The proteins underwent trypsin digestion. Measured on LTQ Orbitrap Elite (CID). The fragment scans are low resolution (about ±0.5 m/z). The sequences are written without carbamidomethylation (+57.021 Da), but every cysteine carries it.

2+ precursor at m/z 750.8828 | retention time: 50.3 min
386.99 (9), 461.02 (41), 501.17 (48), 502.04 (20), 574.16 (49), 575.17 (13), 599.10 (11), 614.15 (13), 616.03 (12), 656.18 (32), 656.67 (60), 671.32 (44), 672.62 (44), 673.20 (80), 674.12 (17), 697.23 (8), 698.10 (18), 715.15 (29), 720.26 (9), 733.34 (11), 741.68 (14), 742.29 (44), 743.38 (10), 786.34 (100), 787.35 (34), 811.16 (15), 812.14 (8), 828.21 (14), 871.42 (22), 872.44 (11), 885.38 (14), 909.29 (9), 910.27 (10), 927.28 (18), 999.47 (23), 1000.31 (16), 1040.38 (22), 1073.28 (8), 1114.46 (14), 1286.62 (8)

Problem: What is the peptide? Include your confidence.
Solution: VDDGDNVIVINAEK
ID confidence: near certain

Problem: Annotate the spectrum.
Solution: y_4 at 461.02 | y_5 at 574.16 | y_6 at 673.20 | y_7 at 786.34 | y_8 at 885.38 | y_9 at 999.47 | y_10 at 1114.46 | y_12 at 1286.62 | b_4 at 386.99 | b_5 at 502.04 | b_6 at 616.03 | b_7 at 715.15 | b_8 at 828.21 | b_9 at 927.28 | b_10 at 1040.38 | y_6-NH3 at 656.18 | b_6-NH3 at 599.10 | b_7-H2O at 697.23 | b_7-NH3 at 698.10 | b_8-NH3 at 811.16 | b_9-H2O at 909.29 | b_9-NH3 at 910.27 | parent-H2O²⁺ at 741.68 | y_5 13C at 575.17 | y_6 13C at 674.12 | y_7 13C at 787.35 | b_8-NH3 13C at 812.14 | y_9 13C at 1000.31

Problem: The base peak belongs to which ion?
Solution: You are looking at y_7 at m/z 786.34, which corresponds to the last 7 residues (IVINAEK), charge 1+.

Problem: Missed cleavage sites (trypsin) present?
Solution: No missed cleavages.

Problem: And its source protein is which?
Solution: Large ribosomal subunit protein uL13 (rplM, A0A1S9H5Q7, Rhizobium laguerreae), residues 48 to 61; it is shared, with other genes numbering 1.